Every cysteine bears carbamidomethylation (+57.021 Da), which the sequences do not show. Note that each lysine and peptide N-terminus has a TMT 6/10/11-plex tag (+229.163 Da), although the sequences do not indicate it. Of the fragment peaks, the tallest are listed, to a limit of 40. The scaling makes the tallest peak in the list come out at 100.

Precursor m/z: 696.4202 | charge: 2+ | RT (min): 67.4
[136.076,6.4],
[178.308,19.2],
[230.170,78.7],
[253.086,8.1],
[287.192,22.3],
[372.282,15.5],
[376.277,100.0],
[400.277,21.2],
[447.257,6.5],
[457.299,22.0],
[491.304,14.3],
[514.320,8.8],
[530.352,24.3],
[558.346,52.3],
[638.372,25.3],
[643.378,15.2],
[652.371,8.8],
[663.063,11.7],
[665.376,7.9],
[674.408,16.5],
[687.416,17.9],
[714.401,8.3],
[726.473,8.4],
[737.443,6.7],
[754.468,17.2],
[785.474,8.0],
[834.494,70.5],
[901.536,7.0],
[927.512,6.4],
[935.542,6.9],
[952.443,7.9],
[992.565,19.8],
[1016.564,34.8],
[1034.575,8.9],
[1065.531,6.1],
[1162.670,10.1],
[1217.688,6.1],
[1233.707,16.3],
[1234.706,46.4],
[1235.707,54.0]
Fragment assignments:
intact tag	230.170
b1	287.192
a2	372.282
y1	376.277
b2	400.277
b3	457.299
y2	491.304
a4	530.352
b4	558.346
y3	638.372
precursor-H2O^2	687.416
a6	726.473
y4	737.443
b6	754.468
y5	834.494
b7	901.536
y6	935.542
y7	992.565
b8	1016.564
Sequence: GLGTPVFDK (confidence 99%)
PTMs: only the fixed ones
Chemical formula: C59[13C]8H108N12[15N]2O17
Calculated mass: 1390.8226 Da
Error: +2.3 ppm
Stretches of unproven order: none

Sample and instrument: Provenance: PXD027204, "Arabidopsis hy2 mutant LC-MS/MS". Biological source: Arabidopsis thaliana. Digestion of the proteins employed trypsin. The instrument was Orbitrap Fusion Lumos, and the fragmentation method was HCD.